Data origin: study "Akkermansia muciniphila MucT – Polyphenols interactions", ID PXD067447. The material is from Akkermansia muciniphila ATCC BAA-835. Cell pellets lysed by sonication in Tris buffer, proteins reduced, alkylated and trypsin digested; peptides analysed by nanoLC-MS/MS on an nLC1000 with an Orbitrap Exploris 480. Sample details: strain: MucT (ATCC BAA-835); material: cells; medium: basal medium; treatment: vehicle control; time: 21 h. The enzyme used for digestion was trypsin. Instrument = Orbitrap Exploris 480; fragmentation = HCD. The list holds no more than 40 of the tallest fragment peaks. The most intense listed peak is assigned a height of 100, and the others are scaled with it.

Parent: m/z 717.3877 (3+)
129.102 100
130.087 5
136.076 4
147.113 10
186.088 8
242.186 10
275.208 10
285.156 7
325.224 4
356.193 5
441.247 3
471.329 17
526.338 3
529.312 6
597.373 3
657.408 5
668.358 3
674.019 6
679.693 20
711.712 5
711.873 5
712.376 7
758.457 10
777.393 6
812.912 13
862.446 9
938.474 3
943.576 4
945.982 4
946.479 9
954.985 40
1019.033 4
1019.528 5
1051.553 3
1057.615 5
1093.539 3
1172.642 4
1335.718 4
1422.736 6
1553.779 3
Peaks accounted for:
147.113: y1+ +K
275.208: y2+ +K
471.329: y4+ +PV
657.408: y5+ +W
758.457: y6+ +T
943.576: y8+ +GK
1057.615: y9+ +N
529.312: y9++
1172.642: y10+ +D
1335.718: y11+ +Y
668.358: y11++
1422.736: y12+ +S
711.873: y12++
1553.779: y13+ +M
777.393: y13++
812.912: y14++ +A
862.446: y15++ +V
954.985: y17++ +GQ
1019.033: y18++ +K
679.693: y18+++
242.186: b2+ +IK
526.338: b5+ +GQV
597.373: b6+ +A
1093.539: b10+
938.474: b17++
129.102: y1-H2O+
130.087: y1-NH3+
945.982: y17-H2O++
946.479: y17-NH3++
356.193: b7-NH3++
711.712: prec-NH3+++
186.088: int GQ
285.156: int GQV
325.224: int PVK
136.076: imm(Y)
712.376: y12++ M+1
1019.528: y18++ M+1
Candidate sequences:
  IKGQVAMSYDNGKTWPVKK - 99%
Mods: none; Formula: C97H156N26O27S; Monoisotopic mass: 2149.1354 Da; Protein match: exo-alpha-sialidase (Amuc_0625, B2UPI5); Species: Akkermansia muciniphila; Observed mass: 2149.141 Da; Order not fixed by the main ion series: G3-Q4, G12-K13, P16-V17